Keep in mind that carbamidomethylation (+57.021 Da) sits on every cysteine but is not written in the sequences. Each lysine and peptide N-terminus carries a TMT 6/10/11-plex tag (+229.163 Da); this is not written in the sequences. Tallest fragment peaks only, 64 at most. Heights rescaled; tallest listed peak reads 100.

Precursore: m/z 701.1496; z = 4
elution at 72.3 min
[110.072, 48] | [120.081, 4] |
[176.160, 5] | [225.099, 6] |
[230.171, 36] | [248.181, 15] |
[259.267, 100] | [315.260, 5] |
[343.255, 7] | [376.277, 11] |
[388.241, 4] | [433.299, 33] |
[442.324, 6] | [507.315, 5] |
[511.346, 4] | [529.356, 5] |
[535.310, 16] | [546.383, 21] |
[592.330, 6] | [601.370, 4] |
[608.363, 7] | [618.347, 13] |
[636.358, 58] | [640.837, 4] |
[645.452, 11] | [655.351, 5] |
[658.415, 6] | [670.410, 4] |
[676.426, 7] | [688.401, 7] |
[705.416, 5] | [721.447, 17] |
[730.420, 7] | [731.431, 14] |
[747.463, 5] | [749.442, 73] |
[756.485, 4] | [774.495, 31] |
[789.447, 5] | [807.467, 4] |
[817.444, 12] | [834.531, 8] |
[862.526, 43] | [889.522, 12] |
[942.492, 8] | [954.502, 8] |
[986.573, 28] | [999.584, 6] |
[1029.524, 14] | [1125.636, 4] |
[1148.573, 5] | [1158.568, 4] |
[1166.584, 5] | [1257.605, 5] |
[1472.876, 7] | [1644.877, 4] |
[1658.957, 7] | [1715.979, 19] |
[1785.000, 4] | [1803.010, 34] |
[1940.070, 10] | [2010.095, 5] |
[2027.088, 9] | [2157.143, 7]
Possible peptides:
1) TGFTLIHSGWKEPN[Deamidated]EVIGK, probability 99%
Modifications: deamidation on N14
Chemical formula: C121[13C]12H208N27[15N]3O35
Intensity explained: 70%
Bond coverage: 16 of 18
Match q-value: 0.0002
Source protein: Uncharacterized protein YndB (yndB, O31806)
Protein positions: 96-114
Organism: Bacillus subtilis
Measured neutral mass: 2800.569 Da
Order taken from the database: T1-G2, K11-E12
Assigned peaks:
[110.072, 48] = imm(H) | [120.081, 4] = imm(F) |
[176.160, 5] = unassigned | [225.099, 6] = internal HS |
[230.171, 36] = whole tag | [248.181, 15] = unassigned |
[259.267, 100] = unassigned | [315.260, 5] = unassigned |
[343.255, 7] = unassigned | [376.277, 11] = y1 |
[388.241, 4] = b2 | [433.299, 33] = y2 |
[442.324, 6] = unassigned | [507.315, 5] = a3 |
[511.346, 4] = unassigned | [529.356, 5] = y3-NH3 |
[535.310, 16] = b3 | [546.383, 21] = y3 |
[592.330, 6] = unassigned | [601.370, 4] = internal GWK |
[608.363, 7] = a4 | [618.347, 13] = b4-H2O |
[636.358, 58] = b4 | [640.837, 4] = unassigned |
[645.452, 11] = y4 | [655.351, 5] = unassigned |
[658.415, 6] = unassigned | [670.410, 4] = unassigned |
[676.426, 7] = unassigned | [688.401, 7] = internal SGWK |
[705.416, 5] = unassigned | [721.447, 17] = a5 |
[730.420, 7] = unassigned | [731.431, 14] = b5-H2O |
[747.463, 5] = unassigned | [749.442, 73] = b5 |
[756.485, 4] = y5-H2O | [774.495, 31] = y5 |
[789.447, 5] = unassigned | [807.467, 4] = unassigned |
[817.444, 12] = unassigned | [834.531, 8] = a6 |
[862.526, 43] = b6 | [889.522, 12] = y6 |
[942.492, 8] = unassigned | [954.502, 8] = unassigned |
[986.573, 28] = y7 | [999.584, 6] = b7 |
[1029.524, 14] = unassigned | [1125.636, 4] = b9-H2O |
[1148.573, 5] = unassigned | [1158.568, 4] = unassigned |
[1166.584, 5] = unassigned | [1257.605, 5] = unassigned |
[1472.876, 7] = y9 | [1644.877, 4] = unassigned |
[1658.957, 7] = y10 | [1715.979, 19] = y11 |
[1785.000, 4] = y12-H2O | [1803.010, 34] = y12 |
[1940.070, 10] = y13 | [2010.095, 5] = b14-H2O |
[2027.088, 9] = unassigned | [2157.143, 7] = b15

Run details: The biological source of the sample is Bacillus subtilis PY79. enzyme=trypsin. The experiment used Orbitrap Fusion as its mass spectrometer.